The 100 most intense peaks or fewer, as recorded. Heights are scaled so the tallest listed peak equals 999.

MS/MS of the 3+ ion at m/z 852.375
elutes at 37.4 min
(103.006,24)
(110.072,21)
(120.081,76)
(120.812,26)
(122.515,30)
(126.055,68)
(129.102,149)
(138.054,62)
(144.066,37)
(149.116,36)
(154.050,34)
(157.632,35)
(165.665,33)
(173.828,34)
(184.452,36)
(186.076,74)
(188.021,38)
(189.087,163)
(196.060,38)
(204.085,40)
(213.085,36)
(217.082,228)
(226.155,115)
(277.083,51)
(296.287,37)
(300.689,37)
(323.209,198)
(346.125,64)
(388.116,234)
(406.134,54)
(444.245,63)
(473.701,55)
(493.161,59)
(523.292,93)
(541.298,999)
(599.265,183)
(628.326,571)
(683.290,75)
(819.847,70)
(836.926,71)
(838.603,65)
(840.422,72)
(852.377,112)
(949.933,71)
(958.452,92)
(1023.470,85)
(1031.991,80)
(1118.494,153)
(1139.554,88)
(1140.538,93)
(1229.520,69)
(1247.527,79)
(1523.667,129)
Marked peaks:
y_4 444.25
y_5 541.30
y_10 1139.55
y_16^2+ 958.45
y_17^2+ 1031.99
b_2 217.08
b_3 346.13
b_4 493.16
y_5-18 523.29
y_16-17^2+ 949.93
y_17-17^2+ 1023.47
a_2 189.09
precursor^3+ 852.38
internal PPK 323.21
internal PKEED 599.27
Imm-F 120.08
Likeliest peptide: SEEM[Oxidation]FEQDFEKPKEEDPPKAE, 0.90
Mods: oxidation on M4
Molecular formula: C110H163N25O43S
Monoisotopic mass: 2554.1057 Da
Intensity explained: 48%
Organism: Homo sapiens

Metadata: organism=Homo sapiens. Recorded for this sample: material: tooth enamel (archaeological remains). The samples were not digested with a protease. The instrument used was Q Exactive.